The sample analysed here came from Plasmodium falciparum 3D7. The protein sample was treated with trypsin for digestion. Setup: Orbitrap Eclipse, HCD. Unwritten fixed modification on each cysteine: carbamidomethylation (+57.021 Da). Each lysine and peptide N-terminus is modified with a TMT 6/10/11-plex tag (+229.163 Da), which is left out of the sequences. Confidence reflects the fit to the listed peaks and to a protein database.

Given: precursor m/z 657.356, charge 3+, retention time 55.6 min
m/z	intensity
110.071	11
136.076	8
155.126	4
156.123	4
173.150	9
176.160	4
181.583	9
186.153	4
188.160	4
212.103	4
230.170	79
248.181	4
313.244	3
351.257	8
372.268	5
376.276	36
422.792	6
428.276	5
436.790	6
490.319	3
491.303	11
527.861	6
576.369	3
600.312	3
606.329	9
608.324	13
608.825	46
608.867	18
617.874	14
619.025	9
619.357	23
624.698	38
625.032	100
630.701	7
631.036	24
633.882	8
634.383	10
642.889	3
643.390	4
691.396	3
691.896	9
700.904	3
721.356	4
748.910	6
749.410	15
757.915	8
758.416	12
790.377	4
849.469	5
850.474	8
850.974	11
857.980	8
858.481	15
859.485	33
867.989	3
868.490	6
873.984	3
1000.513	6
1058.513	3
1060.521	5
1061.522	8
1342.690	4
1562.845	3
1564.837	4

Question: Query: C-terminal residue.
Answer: Lysine (K).

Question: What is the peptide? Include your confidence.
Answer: KREPLS[Phospho]DDDK, near certain, 99%

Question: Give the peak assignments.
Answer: [(230.170, "whole tag"), (624.698, "prec-H3PO4+++"), (376.276, "y1"), (491.303, "y2"), (634.383, "b7-H3PO4++ isotope"), (606.329, "y3"), (633.882, "b7-H3PO4++"), (436.790, "b3++"), (1000.513, "y7-H3PO4"), (748.910, "b9-H3PO4++"), (372.268, "b2++"), (428.276, "b3-NH3++"), (721.356, "y4"), (790.377, "y5-H3PO4"), (576.369, "b6-H3PO4++"), (691.396, "b8-H3PO4++")]

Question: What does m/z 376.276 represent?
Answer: Peak m/z 376.276 -> y1: the last residue (K), charge 1+.

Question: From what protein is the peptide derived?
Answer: DNA repair and recombination protein RAD54, putative (PF3D7_0803400, Q8IAN4), residues 1092 to 1101.

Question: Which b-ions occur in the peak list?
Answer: b2 and b3.

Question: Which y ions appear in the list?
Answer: y1, y2, y3 and y4.